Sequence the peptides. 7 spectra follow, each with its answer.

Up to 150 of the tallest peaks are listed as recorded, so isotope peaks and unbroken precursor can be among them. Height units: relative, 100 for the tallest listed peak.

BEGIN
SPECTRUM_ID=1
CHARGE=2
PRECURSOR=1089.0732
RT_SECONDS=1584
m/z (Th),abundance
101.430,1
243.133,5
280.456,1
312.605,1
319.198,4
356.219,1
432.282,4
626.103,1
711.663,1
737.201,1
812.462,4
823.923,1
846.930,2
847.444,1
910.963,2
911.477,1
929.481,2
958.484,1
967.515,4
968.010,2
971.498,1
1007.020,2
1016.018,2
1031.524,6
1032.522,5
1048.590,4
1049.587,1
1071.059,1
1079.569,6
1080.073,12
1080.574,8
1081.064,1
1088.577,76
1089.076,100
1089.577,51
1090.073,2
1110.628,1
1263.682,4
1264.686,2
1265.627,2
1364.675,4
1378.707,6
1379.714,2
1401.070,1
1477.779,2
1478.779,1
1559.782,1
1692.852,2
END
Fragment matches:
| m/z | ion |
|---|---|
| 243.133 | b2 |
| 319.198 | y3 |
| 356.219 | b3 |
| 432.282 | y4 |
| 812.462 | y8 |
| 846.930 | y16^2 |
| 910.963 | y17^2 |
| 929.481 | b17^2 |
| 967.515 | y18^2 |
| 968.010 | y18^2 isotope |
| 971.498 | b18-NH3^2 |
| 1007.020 | b19-NH3^2 |
| 1048.590 | y10 |
| 1049.587 | y10 isotope |
| 1079.569 | prec-H2O^2 |
| 1080.073 | prec-NH3^2 |
| 1080.574 | prec-NH3^2 isotope |
| 1088.577 | prec^2 |
| 1089.076 | prec^2 isotope |
| 1089.577 | prec^2 2nd isotope |
| 1090.073 | prec^2 3rd isotope |
| 1263.682 | y12 |
| 1264.686 | y12 isotope |
| 1265.627 | b11 |
| 1364.675 | b12 |
| 1378.707 | y13 |
| 1379.714 | y13 isotope |
| 1477.779 | y14 |
| 1478.779 | y14 isotope |
| 1692.852 | y16 |
Top candidate: LEIQSQVDSQHVGHSVLTAK picked at isotope +1 90%
Cleavages seen: 11 of 19
From protein: Apolipoprotein B-100 (APOB, P04114)
Order taken from the database: L1-E2, S5-Q6, S9-Q10, G13-V16, T18-K20

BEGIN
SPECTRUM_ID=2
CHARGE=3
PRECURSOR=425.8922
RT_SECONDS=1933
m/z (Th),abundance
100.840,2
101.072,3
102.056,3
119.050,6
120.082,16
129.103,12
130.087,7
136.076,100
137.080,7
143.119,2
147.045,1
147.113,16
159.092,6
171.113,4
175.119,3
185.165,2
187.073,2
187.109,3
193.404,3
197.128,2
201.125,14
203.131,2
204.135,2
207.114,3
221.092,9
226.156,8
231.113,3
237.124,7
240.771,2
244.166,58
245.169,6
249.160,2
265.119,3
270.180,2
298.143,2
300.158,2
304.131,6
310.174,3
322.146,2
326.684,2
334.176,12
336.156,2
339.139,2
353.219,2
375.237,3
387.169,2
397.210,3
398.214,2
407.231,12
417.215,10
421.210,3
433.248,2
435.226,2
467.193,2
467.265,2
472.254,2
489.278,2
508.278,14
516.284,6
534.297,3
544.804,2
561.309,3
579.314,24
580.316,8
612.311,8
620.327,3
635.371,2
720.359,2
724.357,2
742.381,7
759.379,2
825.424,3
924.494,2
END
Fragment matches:
| m/z | ion |
|---|---|
| 129.103 | y1-H2O |
| 130.087 | y1-NH3 |
| 136.076 | imm(Y) |
| 137.080 | imm(Y) isotope |
| 143.119 | int(GL-CO) |
| 147.113 | y1 |
| 171.113 | int(GL) |
| 201.125 | int(VT) |
| 221.092 | b2 |
| 226.156 | y2-H2O |
| 237.124 | int(TY-CO) |
| 244.166 | y2 |
| 245.169 | y2 isotope |
| 265.119 | int(TY) |
| 270.180 | int(GLV) |
| 334.176 | b3 |
| 336.156 | int(TYA) |
| 407.231 | y3 |
| 433.248 | b4 |
| 435.226 | int(VTYA) |
| 508.278 | y4 |
| 516.284 | b5-H2O |
| 534.297 | b5 |
| 561.309 | y5-H2O |
| 579.314 | y5 |
| 580.316 | y5 isotope |
| 742.381 | y6 |
| 825.424 | y7-H2O |
| 924.494 | y8-H2O |
Top candidate: YGLVTYATYPK 99%
Cleavages seen: 9 of 10
From protein: Complement factor B (CFB, P00751)
Order taken from the database: Y1-G2

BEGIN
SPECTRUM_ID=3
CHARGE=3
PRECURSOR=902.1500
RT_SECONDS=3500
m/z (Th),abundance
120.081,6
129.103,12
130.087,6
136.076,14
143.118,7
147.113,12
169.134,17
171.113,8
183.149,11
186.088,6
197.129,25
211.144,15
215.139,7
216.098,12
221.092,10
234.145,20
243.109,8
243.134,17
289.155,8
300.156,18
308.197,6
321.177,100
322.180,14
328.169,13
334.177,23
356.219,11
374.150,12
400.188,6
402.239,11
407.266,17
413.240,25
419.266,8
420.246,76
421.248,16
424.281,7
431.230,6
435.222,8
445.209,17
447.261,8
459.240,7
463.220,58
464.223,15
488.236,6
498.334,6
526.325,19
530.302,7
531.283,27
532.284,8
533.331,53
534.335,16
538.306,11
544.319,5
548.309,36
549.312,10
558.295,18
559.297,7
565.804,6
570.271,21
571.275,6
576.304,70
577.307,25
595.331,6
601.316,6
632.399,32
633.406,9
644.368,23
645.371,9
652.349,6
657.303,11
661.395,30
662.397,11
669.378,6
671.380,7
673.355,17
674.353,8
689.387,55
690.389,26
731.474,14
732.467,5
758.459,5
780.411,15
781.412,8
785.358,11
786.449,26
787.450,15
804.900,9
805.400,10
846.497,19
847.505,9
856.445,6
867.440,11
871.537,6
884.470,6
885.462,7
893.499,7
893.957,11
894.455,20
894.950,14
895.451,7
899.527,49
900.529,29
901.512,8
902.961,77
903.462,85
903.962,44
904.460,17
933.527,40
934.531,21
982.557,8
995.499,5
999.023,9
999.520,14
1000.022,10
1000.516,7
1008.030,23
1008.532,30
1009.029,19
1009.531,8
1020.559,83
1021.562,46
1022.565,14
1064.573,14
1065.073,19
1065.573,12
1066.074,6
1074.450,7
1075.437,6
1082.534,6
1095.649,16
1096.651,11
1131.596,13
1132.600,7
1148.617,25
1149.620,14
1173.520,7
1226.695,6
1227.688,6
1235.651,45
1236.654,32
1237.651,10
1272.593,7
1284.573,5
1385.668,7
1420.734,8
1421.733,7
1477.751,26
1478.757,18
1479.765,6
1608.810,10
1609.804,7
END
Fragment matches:
| m/z | ion |
|---|---|
| 129.103 | y1-H2O |
| 130.087 | y1-NH3 |
| 136.076 | imm(Y) |
| 143.118 | int(GI-CO) |
| 147.113 | y1 |
| 169.134 | int(PV-CO) |
| 171.113 | int(GI) |
| 183.149 | int(LP-CO) |
| 186.088 | int(GQ) |
| 197.129 | int(PV) |
| 211.144 | int(LP) |
| 215.139 | int(IE-CO) |
| 216.098 | int(QS) |
| 221.092 | b2 |
| 234.145 | y2 |
| 243.109 | int(GGQ) |
| 243.134 | int(IE) |
| 300.156 | int(GIE) |
| 308.197 | int(PLP) |
| 321.177 | y3 |
| 322.180 | y3 isotope |
| 328.169 | int(PVM) |
| 334.177 | b3 |
| 356.219 | int(IEI) |
| 374.150 | int(MGGQ) |
| 402.239 | y4-H2O |
| 407.266 | int(PLPV) |
| 413.240 | int(GIEI) |
| 420.246 | y4 |
| 421.248 | y4 isotope |
| 435.222 | a4 |
| 445.209 | b4-H2O |
| 463.220 | b4 |
| 464.223 | b4 isotope |
| 533.331 | y5 |
| 534.335 | y5 isotope |
| 538.306 | int(PLPVM) |
| 548.309 | a5 |
| 549.312 | a5 isotope |
| 558.295 | b5-H2O |
| 559.297 | b5-H2O isotope |
| 565.804 | y11-H2O^2 |
| 570.271 | int(PVMGGQ) |
| 571.275 | int(PVMGGQ) isotope |
| 576.304 | b5 |
| 577.307 | b5 isotope |
| 595.331 | int(PLPVMG) |
| 632.399 | y6 |
| 633.406 | y6 isotope |
| 661.395 | a6 |
| 662.397 | a6 isotope |
| 671.380 | b6-H2O |
| 673.355 | y13-H2O^2 |
| 689.387 | b6 |
| 690.389 | b6 isotope |
| 731.474 | y7 |
| 786.449 | b7 |
| 787.450 | b7 isotope |
| 804.900 | y16^2 |
| 805.400 | y16^2 isotope |
| 846.497 | y8 |
| 847.505 | y8 isotope |
| 893.957 | y18-H2O^2 |
| 894.455 | y18-NH3^2 |
| 894.950 | y18-NH3^2 isotope |
| 895.451 | y18-NH3^2 2nd isotope |
| 899.527 | b8 |
| 900.529 | b8 isotope |
| 933.527 | y9 |
| 934.531 | y9 isotope |
| 999.023 | y20-H2O^2 |
| 999.520 | y20-NH3^2 |
| 1000.022 | y20-NH3^2 isotope |
| 1000.516 | y20-NH3^2 2nd isotope |
| 1008.030 | y20^2 |
| 1008.532 | y20^2 isotope |
| 1009.029 | y20^2 2nd isotope |
| 1009.531 | y20^2 3rd isotope |
| 1020.559 | y10 |
| 1021.562 | y10 isotope |
| 1022.565 | y10 2nd isotope |
| 1064.573 | y21^2 |
| 1065.073 | y21^2 isotope |
| 1065.573 | y21^2 2nd isotope |
| 1066.074 | y21^2 3rd isotope |
| 1095.649 | b10 |
| 1096.651 | b10 isotope |
| 1131.596 | y11-NH3 |
| 1132.600 | y11-NH3 isotope |
| 1148.617 | y11 |
| 1149.620 | y11 isotope |
| 1226.695 | b11 |
| 1227.688 | b11 isotope |
| 1235.651 | y12 |
| 1236.654 | y12 isotope |
| 1237.651 | y12 2nd isotope |
| 1420.734 | y14 |
| 1421.733 | y14 isotope |
| 1477.751 | y15 |
| 1478.757 | y15 isotope |
| 1479.765 | y15 2nd isotope |
Top candidate: YGIEILPLPVMGGQSQSSDVVIVSSK picked at isotope +1 90%
Cleavages seen: 22 of 25
From protein: Protein OS-9 (OS9, Q13438)
Order taken from the database: Y1-G2, P9-V10, G13-Q14

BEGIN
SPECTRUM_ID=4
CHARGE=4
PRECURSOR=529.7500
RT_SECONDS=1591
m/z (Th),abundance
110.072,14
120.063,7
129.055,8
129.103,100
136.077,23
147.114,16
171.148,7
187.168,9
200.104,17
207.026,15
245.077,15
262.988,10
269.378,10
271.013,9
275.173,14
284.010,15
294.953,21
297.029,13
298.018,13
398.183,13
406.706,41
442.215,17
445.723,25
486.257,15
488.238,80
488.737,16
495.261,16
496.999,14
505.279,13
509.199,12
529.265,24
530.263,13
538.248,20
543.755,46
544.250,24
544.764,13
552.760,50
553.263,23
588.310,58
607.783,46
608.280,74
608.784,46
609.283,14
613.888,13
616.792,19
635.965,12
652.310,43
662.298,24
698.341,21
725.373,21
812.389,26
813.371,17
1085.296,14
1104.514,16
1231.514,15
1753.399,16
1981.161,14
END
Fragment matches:
| m/z | ion |
|---|---|
| 110.072 | imm(H) |
| 129.103 | y1-H2O |
| 136.077 | imm(Y) |
| 147.114 | y1 |
| 200.104 | int(AQ) |
| 245.077 | int(DE) |
| 275.173 | y2 |
| 398.183 | b7-H2O^2 |
| 406.706 | y7^2 |
| 486.257 | b4 |
| 488.238 | y8^2 |
| 488.737 | y8^2 isotope |
| 543.755 | y9-H2O^2 |
| 544.250 | y14^3 |
| 552.760 | y9^2 |
| 553.263 | y9^2 isotope |
| 588.310 | y5 |
| 607.783 | y10-H2O^2 |
| 608.280 | y10-NH3^2 |
| 608.784 | y10-NH3^2 isotope |
| 609.283 | y10-NH3^2 2nd isotope |
| 616.792 | y10^2 |
| 652.310 | y11^2 |
| 698.341 | b6 |
| 725.373 | y6 |
| 812.389 | y7 |
| 813.371 | b7 |
| 1104.514 | y9 |
Top candidate: IKDEPDN(deam)AQEYSHGQQQK 90% or IKDEPDNAQEYSHGQQQK picked at isotope +1 10%
Cleavages seen: 11 of 17
From protein: Zinc finger MYM-type protein 4 (ZMYM4, Q5VZL5)
Order taken from the database: I1-E4, P5-D6, G14-Q16

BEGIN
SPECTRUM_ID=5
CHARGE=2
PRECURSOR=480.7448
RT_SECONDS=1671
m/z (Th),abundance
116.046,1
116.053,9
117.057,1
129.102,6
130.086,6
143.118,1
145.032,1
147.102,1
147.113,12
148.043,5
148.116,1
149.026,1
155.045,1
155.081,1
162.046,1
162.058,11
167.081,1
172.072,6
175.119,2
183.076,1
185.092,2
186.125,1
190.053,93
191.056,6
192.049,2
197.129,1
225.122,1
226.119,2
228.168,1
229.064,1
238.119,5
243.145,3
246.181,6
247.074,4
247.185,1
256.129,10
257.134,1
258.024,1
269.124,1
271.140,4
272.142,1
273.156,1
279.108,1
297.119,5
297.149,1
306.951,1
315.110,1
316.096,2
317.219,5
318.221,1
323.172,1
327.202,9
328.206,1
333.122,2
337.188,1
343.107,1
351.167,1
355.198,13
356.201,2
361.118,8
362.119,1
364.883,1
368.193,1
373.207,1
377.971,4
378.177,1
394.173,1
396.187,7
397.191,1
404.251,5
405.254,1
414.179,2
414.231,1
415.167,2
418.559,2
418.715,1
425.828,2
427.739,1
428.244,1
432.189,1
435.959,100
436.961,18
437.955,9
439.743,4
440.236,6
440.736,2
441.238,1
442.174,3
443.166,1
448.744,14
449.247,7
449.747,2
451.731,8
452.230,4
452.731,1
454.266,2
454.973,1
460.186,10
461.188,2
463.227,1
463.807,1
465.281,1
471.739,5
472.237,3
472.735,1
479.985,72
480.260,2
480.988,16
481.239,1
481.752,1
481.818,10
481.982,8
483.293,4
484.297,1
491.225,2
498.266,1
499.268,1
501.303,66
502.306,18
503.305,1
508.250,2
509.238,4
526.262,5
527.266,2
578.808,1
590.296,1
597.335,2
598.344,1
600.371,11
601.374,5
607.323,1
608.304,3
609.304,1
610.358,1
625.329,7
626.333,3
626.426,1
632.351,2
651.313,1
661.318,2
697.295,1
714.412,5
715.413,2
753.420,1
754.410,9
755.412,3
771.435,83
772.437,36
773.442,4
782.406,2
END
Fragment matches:
| m/z | ion |
|---|---|
| 129.102 | y1-H2O |
| 130.086 | y1-NH3 |
| 147.113 | y1 |
| 148.116 | y1 isotope |
| 162.058 | a1 |
| 167.081 | int(PS-H2O) |
| 172.072 | int(GN) |
| 183.076 | b2-CH4SO |
| 185.092 | int(PS) |
| 190.053 | b1 |
| 191.056 | b1 isotope |
| 197.129 | int(VP) |
| 228.168 | y2-H2O |
| 229.064 | b2-H2O |
| 238.119 | int(PSA-H2O) |
| 246.181 | y2 |
| 247.074 | b2 |
| 247.185 | y2 isotope |
| 256.129 | int(PSA) |
| 257.134 | int(PSA) isotope |
| 271.140 | int(GNV) |
| 272.142 | int(GNV) isotope |
| 297.119 | b3-CH4SO |
| 317.219 | y3 |
| 318.221 | y3 isotope |
| 333.122 | a3 |
| 343.107 | b3-H2O |
| 355.198 | int(VPSA) |
| 356.201 | int(VPSA) isotope |
| 361.118 | b3 |
| 362.119 | b3 isotope |
| 368.193 | int(GNVP) |
| 396.187 | b4-CH4SO |
| 397.191 | b4-CH4SO isotope |
| 404.251 | y4 |
| 405.254 | y4 isotope |
| 432.189 | a4 |
| 442.174 | b4-H2O |
| 448.744 | prec-CH4SO^2 |
| 449.247 | prec-CH4SO^2 isotope |
| 449.747 | prec-CH4SO^2 2nd isotope |
| 460.186 | b4 |
| 461.188 | b4 isotope |
| 471.739 | prec-H2O^2 |
| 472.237 | prec-H2O^2 isotope |
| 472.735 | prec-H2O^2 2nd isotope |
| 483.293 | y5-H2O |
| 484.297 | y5-H2O isotope |
| 501.303 | y5 |
| 502.306 | y5 isotope |
| 503.305 | y5 2nd isotope |
| 600.371 | y6 |
| 601.374 | y6 isotope |
| 651.313 | b7-CH4SO |
| 697.295 | b7-H2O |
| 714.412 | y7 |
| 715.413 | y7 isotope |
| 753.420 | y8-H2O |
| 754.410 | y8-NH3 |
| 755.412 | y8-NH3 isotope |
| 771.435 | y8 |
| 772.437 | y8 isotope |
| 773.442 | y8 2nd isotope |
Top candidate: (ac)-M(ox)GNVPSAVK 99%
Cleavages seen: 8 of 8
From protein: 3-hydroxy-3-methylglutaryl-CoA lyase, cytoplasmic (HMGCLL1, Q8TB92)
Order taken from the database: none

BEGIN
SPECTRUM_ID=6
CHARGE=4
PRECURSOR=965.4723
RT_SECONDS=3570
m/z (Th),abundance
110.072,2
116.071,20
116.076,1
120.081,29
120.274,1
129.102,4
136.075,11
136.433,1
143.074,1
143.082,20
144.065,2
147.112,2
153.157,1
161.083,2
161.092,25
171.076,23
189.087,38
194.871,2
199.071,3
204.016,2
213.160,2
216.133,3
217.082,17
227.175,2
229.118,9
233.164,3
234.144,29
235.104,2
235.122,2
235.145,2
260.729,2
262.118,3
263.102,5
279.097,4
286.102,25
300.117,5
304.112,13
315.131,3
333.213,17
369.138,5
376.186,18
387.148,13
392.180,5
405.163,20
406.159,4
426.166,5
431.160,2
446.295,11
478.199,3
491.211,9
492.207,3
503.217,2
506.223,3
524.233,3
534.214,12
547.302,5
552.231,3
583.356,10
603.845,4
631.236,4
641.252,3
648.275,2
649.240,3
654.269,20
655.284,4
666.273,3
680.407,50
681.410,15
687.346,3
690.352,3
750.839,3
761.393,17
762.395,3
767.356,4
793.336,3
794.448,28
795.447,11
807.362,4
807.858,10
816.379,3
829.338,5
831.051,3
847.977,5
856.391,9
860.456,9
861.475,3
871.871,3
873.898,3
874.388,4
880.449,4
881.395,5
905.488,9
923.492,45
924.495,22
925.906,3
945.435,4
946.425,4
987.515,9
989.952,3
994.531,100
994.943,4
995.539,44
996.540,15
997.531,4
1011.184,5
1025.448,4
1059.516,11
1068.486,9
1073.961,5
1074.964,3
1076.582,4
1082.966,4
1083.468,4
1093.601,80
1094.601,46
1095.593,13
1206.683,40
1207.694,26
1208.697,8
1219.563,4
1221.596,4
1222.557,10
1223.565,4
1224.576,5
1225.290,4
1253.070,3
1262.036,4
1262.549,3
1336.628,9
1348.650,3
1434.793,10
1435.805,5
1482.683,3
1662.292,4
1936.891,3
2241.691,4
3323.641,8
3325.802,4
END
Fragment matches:
| m/z | ion |
|---|---|
| 110.072 | imm(H) |
| 120.081 | imm(F) |
| 129.102 | y1-H2O |
| 136.075 | imm(Y) |
| 147.112 | y1 |
| 161.092 | a2 |
| 171.076 | b2-H2O |
| 189.087 | b2 |
| 199.071 | int(TD-H2O) |
| 213.160 | int(LV) |
| 216.133 | y2-H2O |
| 217.082 | int(TD) |
| 227.175 | int(LL) |
| 229.118 | int(LD) |
| 234.144 | y2 |
| 235.145 | y2 isotope |
| 262.118 | int(FN) |
| 263.102 | int(DF) |
| 279.097 | int(YD) |
| 286.102 | b3-H2O |
| 304.112 | b3 |
| 315.131 | int(AEN) |
| 333.213 | y3 |
| 376.186 | int(DFL) |
| 387.148 | b4-H2O |
| 392.180 | int(IYD) |
| 405.163 | b4 |
| 426.166 | int(YDF) |
| 446.295 | y4 |
| 491.211 | int(DFLD) |
| 524.233 | a5 |
| 534.214 | b5-H2O |
| 547.302 | y10^2 |
| 552.231 | b5 |
| 583.356 | y5 |
| 603.845 | y11^2 |
| 649.240 | b6-NH3 |
| 666.273 | b6 |
| 680.407 | y6 |
| 681.410 | y6 isotope |
| 794.448 | y7 |
| 795.447 | y7 isotope |
| 829.338 | b7 |
| 847.977 | y15^2 |
| 905.488 | y16^2 |
| 923.492 | y8 |
| 924.495 | y8 isotope |
| 994.531 | y9 |
| 995.539 | y9 isotope |
| 996.540 | y9 2nd isotope |
| 1025.448 | b17^2 |
| 1073.961 | b18-H2O^2 |
| 1076.582 | y10-NH3 |
| 1082.966 | b18^2 |
| 1083.468 | b18^2 isotope |
| 1093.601 | y10 |
| 1094.601 | y10 isotope |
| 1206.683 | y11 |
| 1207.694 | y11 isotope |
| 1208.697 | y11 2nd isotope |
| 1262.036 | b21-NH3^2 |
| 1262.549 | b21-NH3^2 isotope |
| 1434.793 | y13 |
| 1435.805 | y13 isotope |
Top candidate: STDTFNYATYHTLEEIYDFLDLLVAENPHLVSK 99%
Cleavages seen: 20 of 32
From protein: Carboxypeptidase A1 (CPA1, P15085)
Order taken from the database: S1-T2, A8-Y17, F19-L20, D21-L22

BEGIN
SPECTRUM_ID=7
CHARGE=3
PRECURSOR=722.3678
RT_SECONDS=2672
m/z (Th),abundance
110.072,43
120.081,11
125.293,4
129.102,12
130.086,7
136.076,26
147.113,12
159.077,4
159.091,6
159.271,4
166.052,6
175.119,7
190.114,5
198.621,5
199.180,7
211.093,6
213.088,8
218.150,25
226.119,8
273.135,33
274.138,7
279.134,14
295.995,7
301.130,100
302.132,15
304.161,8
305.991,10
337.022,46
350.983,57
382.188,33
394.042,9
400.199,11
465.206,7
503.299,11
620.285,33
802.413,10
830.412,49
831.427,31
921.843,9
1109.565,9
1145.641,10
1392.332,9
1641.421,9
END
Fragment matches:
| m/z | ion |
|---|---|
| 110.072 | imm(H) |
| 120.081 | imm(F) |
| 129.102 | y1-H2O |
| 130.086 | y1-NH3 |
| 136.076 | imm(Y) |
| 147.113 | y1 |
| 159.091 | imm(W) |
| 218.150 | y2 |
| 226.119 | int(PQ) |
| 273.135 | a2 |
| 274.138 | a2 isotope |
| 301.130 | b2 |
| 302.132 | b2 isotope |
| 382.188 | b3-H2O |
| 400.199 | b3 |
| 503.299 | y4 |
| 620.285 | b5 |
| 830.412 | b7 |
| 1109.565 | y9 |
Top candidate: HYVYGPLPQSFDKEWVAK picked at isotope +1 90%
Cleavages seen: 8 of 17
From protein: Cytochrome c oxidase subunit 4 isoform 1, mitochondrial (COX4I1, P13073)
Order taken from the database: H1-Y2, Y4-G5, P6-L7, P8-Q9, S10-E14, W15-V16

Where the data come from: Sample origin: Homo sapiens. Protease: trypsin. The peptide ions were fragmented by HCD.